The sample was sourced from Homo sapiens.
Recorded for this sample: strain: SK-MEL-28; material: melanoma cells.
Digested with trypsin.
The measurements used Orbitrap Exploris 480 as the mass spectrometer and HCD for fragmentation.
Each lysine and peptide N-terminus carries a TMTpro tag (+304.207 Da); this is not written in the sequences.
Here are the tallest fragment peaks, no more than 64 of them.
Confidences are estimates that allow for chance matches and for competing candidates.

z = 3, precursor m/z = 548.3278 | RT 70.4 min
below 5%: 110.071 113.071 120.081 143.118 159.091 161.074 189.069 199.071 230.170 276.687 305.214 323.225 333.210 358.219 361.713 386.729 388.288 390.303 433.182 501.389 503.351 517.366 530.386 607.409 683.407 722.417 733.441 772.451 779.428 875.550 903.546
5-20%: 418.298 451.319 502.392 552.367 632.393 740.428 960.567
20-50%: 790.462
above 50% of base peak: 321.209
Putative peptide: LVDTGIGMTK, moderate; or IVDTGIGMTK, very weak
Neutral mass: 1641.962 Da
Fragment ions (top candidate): 451.319 y1, 552.367 y2, 276.687 y2^2, 683.407 y3, 740.428 y4, 418.298 b1, 517.366 b2, 632.393 b3, 733.441 b4, 790.462 b5, 903.546 b6, 960.567 b7, 722.417 y4-H2O, 361.713 y4-H2O^2, 772.451 b5-H2O, 390.303 a1, 875.550 a6, 161.074 int. GM-CO, 189.069 int. GM, 305.214 intact tag